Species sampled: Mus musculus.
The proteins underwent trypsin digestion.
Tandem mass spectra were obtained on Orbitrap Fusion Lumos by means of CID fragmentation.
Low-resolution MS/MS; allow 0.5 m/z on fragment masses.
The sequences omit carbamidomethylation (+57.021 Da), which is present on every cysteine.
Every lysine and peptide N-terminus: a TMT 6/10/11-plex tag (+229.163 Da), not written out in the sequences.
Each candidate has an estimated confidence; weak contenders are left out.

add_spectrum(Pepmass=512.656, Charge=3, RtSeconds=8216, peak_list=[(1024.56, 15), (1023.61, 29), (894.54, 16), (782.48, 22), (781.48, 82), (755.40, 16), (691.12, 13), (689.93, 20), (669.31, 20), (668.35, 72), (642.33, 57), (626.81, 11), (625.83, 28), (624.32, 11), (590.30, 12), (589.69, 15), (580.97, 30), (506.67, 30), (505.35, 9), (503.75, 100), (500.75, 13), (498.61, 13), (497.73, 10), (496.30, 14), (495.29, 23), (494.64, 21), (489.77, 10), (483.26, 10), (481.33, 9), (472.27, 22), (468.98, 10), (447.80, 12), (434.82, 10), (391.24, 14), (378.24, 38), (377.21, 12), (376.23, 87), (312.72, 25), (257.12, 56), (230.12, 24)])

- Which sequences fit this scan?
  EIPVILEHK
Reliability: 0.99
Competing matches: none

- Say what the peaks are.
  376.23 is y(1), 257.12 is y(2) 2+, 642.33 is y(3), 755.40 is y(4), 378.24 is y(4) 2+, 434.82 is y(5) 2+, 589.69 is y(8) 2+, 472.27 is b(2), 668.35 is b(4), 781.48 is b(5), 391.24 is b(5) 2+, 894.54 is b(6), 447.80 is b(6) 2+, 1023.61 is b(7), 580.97 is b(8) 2+, 495.29 is y(2)-H2O, 624.32 is y(3)-H2O, 506.67 is precursor-H2O 3+, 377.21 is y(1) isotope, 669.31 is b(4) isotope, 782.48 is b(5) isotope, 1024.56 is b(7) isotope

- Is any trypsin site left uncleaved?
  Missed sites: 0.

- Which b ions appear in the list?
  b2, b4, b5, b6, b7 and b8.

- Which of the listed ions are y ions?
  y1, y2, y3, y4, y5 and y8.

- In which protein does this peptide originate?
  Desmocollin-3 (Dsc3, P55850), residues 108 to 116.